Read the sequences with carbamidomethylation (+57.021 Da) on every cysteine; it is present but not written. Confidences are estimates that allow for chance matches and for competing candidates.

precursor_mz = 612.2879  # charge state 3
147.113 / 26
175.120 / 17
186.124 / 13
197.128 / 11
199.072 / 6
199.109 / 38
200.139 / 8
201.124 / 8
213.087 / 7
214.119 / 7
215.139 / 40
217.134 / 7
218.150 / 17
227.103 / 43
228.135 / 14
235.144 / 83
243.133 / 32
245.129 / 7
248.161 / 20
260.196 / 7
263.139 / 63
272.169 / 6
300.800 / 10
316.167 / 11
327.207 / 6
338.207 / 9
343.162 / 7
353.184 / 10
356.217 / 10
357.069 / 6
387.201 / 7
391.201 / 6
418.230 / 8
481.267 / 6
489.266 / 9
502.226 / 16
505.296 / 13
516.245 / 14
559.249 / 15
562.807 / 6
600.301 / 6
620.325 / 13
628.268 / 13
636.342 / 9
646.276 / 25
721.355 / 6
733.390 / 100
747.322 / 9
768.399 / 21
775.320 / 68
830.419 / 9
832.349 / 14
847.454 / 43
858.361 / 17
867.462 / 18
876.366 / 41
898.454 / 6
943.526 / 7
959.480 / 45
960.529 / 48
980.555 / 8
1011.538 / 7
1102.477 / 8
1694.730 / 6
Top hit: RETDGSETPEPFAAEAK, high
Theoretical neutral mass: 1833.8381 Da
Error: +2.1 ppm
Intensity explained: 40%
Bonds covered: 12 of 16
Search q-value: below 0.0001
Protein match: Staphylococcal nuclease domain-containing protein 1 (Snd1, Q66X93)
Protein positions: 232-248
Taxon: Rattus norvegicus
Measured neutral mass: 1833.842 Da
Order not shown by the fragments: R1-T3, P9-E10, A14-E15
What each peak is: y(1) 147.113, y(2)-H2O 200.139, y(2)-NH3 201.124, y(2) 218.150, int. PFA 316.167, int. AAEA 343.162, b(3) 387.201, y(4) 418.230, y(5) 489.266, b(4) 502.226, int. PFAAE 516.245, b(5) 559.249, b(6)-H2O 628.268, y(6) 636.342, b(6) 646.276, y(7) 733.390, a(7) 747.322, b(7) 775.320, b(8)-H2O 858.361, b(8) 876.366, y(9) 959.480, b(10) 1102.477

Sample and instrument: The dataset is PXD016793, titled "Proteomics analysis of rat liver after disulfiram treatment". organism=Rattus norvegicus. Sample details: strain: Sprague-Dawley; material: liver; treatment: disulfiram; dose: 100 mg/kg body weight; medium: standard diet; time: 12 weeks. Digestion enzyme: trypsin. Spectra were acquired by HCD fragmentation; the instrument was Q Exactive.